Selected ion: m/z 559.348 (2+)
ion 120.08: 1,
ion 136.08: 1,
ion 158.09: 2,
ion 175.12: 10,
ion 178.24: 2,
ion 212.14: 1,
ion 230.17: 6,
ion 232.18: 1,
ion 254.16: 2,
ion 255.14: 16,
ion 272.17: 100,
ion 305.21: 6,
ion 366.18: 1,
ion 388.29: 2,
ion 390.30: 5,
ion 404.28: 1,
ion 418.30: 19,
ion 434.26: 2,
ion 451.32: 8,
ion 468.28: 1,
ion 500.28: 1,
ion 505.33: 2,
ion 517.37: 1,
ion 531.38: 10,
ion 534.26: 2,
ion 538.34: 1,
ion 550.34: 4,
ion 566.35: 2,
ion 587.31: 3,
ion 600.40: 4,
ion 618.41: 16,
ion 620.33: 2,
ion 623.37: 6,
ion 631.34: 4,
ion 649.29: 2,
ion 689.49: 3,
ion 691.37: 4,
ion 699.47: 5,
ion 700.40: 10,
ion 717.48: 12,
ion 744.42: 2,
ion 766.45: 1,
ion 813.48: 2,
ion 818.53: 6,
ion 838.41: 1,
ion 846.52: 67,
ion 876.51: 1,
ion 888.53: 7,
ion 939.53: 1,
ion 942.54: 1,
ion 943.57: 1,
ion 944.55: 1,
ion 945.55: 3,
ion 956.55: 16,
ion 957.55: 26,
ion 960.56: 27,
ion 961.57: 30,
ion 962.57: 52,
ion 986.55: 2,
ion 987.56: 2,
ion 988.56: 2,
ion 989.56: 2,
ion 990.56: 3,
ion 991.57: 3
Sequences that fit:
#1 [TMTpro]-ILSVEPR - 90%
#2 [TMTpro]-LISVEPR - 5%
The I/L forms fit the peaks equally well.
Modifications: a TMTpro tag on the N-terminus
Calculated mass: 1116.6827 Da
Matched intensity: 56%
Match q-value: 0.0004
Neutral mass: 1116.681 Da
Residues whose order the peaks leave open: none
Assignments under the best match: y(1)-NH3 158.09, y(1) 175.12, y(2)-H2O 254.16, y(2)-NH3 255.14, y(2) 272.17, cleaved tag 305.21, a(1) 390.30, b(1) 418.30, y(4) 500.28, b(2) 531.38, parent-H2O++ 550.34, y(5) 587.31, b(3)-H2O 600.40, b(3) 618.41, a(4) 689.49, b(4)-H2O 699.47, y(6) 700.40, b(4) 717.48, a(5) 818.53, b(5) 846.52, b(6) 943.57

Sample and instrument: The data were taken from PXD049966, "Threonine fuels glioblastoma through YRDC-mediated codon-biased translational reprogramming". organism=Homo sapiens. Sample conditions: strain: GSC456; material: glioblastoma stem cells; health: glioblastoma; fraction: 04. Enzyme used for proteolysis: trypsin. Run on Orbitrap Fusion Lumos, fragmented with HCD.